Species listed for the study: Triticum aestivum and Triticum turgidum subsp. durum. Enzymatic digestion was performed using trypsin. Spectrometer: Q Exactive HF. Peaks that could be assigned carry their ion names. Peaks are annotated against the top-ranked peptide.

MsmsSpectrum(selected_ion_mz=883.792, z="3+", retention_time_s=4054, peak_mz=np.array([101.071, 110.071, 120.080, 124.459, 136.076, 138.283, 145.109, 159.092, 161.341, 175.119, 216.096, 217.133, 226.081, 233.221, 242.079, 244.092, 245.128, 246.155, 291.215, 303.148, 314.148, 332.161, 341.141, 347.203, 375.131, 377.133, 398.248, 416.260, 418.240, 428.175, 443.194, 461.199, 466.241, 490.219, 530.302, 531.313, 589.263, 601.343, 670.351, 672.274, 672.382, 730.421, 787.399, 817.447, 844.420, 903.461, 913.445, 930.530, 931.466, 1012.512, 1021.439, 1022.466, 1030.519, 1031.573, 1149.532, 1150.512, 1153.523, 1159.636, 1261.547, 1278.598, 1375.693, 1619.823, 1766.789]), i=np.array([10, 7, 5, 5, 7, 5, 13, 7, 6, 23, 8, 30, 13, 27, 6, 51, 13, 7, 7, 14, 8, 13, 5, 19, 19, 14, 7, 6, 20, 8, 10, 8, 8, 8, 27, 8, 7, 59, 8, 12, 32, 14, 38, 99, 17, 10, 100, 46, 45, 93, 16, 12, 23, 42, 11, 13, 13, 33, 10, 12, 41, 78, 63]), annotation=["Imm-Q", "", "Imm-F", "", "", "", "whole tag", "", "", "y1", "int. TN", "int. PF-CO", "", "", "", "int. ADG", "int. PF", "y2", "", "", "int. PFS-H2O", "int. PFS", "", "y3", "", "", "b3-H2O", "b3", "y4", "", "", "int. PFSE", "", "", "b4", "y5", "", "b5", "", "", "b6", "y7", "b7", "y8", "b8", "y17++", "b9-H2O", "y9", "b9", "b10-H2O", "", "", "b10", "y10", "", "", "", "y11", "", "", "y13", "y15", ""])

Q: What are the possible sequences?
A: [iTRAQ4plex]-VATNAADGSVPFSEQTISQALATAR (almost certain)

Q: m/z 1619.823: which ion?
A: m/z 1619.823, ion y15, the last 15 residues (PFSEQTISQALATAR), charge 1+.

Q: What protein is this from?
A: Coatomer subunit zeta (TRITD_5Av1G125340, A0A9R0WMC1, Triticum turgidum), residues 192 to 216 (not unique: other genes encoding it, 3).

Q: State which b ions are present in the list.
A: b3, b4, b5, b6, b7, b8, b9 and b10.